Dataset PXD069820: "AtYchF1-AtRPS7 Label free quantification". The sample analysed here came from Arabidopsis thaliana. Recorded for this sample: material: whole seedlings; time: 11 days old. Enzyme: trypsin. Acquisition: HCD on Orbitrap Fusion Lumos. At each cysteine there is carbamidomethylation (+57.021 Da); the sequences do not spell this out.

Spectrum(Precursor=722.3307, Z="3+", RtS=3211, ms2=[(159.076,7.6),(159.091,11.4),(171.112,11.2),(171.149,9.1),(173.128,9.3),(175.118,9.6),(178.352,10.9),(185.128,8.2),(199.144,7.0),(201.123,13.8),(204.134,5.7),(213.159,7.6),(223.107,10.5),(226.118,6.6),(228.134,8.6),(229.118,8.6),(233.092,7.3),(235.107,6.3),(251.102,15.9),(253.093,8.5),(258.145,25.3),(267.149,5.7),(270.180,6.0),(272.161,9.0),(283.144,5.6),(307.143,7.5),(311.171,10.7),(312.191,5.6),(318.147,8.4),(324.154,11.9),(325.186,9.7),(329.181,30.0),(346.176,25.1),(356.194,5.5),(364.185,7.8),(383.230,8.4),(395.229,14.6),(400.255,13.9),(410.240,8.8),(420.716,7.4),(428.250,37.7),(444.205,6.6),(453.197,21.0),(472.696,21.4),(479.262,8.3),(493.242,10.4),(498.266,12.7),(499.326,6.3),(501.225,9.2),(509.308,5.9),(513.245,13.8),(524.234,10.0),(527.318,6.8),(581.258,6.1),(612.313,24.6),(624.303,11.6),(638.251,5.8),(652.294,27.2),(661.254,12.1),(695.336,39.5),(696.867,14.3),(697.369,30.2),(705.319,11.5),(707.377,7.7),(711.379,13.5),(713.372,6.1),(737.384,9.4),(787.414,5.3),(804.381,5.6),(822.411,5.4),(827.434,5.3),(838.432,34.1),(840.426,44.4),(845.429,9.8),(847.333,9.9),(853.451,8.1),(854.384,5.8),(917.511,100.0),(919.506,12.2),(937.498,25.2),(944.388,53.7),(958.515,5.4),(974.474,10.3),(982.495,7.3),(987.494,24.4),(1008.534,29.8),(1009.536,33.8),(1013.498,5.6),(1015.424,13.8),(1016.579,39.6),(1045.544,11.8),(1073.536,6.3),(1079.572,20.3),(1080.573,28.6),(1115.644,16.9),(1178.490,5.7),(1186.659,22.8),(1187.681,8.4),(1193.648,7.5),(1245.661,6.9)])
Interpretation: HDFIVVEFYAPWCGHCK (99%)
Mods: only the fixed ones | Chemical formula: C101H137N25O25S2 | Calculated monoisotopic mass: 2163.9659 Da | Mass error: +2.0 ppm | Explained intensity: 21% | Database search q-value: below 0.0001 | Order taken from the database: H1-D2, F3-I4, C16-K17
Peak assignments: 307.143 (y2), 444.205 (y3), 501.225 (y4), 661.254 (y5), 847.333 (y6), 944.388 (y7), 472.696 (y7++), 1015.424 (y8), 1178.490 (y9), 253.093 (b2), 513.245 (b4), 612.313 (b5), 711.379 (b6), 356.194 (b6++), 840.426 (b7), 420.716 (b7++), 987.494 (b8), 822.411 (b7-H2O), 638.251 (int. PWCGH), 159.091 (immonium W)
Likely co-fragmented peptide: TGVAVVPITLMGTGK (2+), giving 159.076 (b2), 204.134 (y2), 258.145 (b3), 329.181 (b4), 428.250 (b5), 493.242 (y5), 527.318 (b6), 707.377 (y7), 917.511 (y9), 1016.579 (y10), 1115.644 (y11)